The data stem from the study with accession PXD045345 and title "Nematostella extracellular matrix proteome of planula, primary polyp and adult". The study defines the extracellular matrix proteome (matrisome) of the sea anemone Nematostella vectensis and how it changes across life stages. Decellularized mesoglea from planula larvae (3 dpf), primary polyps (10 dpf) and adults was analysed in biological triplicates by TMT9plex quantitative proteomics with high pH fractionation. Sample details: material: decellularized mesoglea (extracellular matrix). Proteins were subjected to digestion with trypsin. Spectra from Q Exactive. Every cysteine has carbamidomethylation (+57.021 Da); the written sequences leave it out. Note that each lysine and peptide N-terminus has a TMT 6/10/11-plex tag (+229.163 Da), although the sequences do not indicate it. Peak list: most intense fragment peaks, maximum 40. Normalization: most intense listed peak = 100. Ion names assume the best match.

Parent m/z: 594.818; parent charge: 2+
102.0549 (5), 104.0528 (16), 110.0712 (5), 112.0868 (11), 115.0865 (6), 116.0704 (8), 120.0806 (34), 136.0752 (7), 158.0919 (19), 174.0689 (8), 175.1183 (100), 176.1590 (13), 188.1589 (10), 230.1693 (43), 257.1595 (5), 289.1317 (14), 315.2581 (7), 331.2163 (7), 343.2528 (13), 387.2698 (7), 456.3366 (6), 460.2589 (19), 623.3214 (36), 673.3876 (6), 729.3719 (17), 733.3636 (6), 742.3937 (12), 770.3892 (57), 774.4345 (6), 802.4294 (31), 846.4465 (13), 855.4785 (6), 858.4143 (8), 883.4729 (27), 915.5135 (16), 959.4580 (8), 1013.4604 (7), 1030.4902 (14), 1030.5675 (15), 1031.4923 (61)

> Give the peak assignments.
175.1183: y1 +R
729.3719: y5
858.4143: y6 +E
331.2163: b1 +T
460.2589: b2 +E
623.3214: b3 +Y
770.3892: b4 +F
883.4729: b5 +L
158.0919: y1-NH3
289.1317: y2-NH3
742.3937: a4
855.4785: a5
102.0549: immonium E
104.0528: immonium M
112.0868: immonium R-NH3
120.0806: immonium F
136.0752: immonium Y
230.1693: tag ion

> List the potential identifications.
TEYFLMR
Est. probability: 99%
Other contenders: n/a

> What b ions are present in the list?
b1, b2, b3, b4 and b5.

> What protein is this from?
Sestrin (NEMVEDRAFT_v1g188161, A7SCG7), residues 156 to 162.